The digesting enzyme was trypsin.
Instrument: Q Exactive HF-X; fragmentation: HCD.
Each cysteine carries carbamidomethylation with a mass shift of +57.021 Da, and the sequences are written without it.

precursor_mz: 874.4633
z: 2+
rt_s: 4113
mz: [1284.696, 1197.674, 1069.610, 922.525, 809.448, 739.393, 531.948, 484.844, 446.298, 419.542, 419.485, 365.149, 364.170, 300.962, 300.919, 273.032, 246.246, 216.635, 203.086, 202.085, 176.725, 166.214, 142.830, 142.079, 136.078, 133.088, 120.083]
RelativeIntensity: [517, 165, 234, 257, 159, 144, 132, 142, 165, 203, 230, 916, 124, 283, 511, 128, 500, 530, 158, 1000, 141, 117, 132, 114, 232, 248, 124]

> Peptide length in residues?
Peptide length = 15 residues.

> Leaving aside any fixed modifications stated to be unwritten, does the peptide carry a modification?
None.

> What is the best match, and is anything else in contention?
SNYVSQFIESFSVLK, 0.99

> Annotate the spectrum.
120.083 = immonium F, 136.078 = immonium Y, 202.085 = b2, 203.086 = b2+i, 365.149 = b3, 446.298 = y4, 809.448 = y7, 922.525 = y8, 1069.610 = y9, 1197.674 = y10, 1284.696 = y11

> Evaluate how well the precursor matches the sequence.
The m/z calculates to 874.4487, so the error is +16.7 ppm.

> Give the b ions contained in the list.
b2 and b3.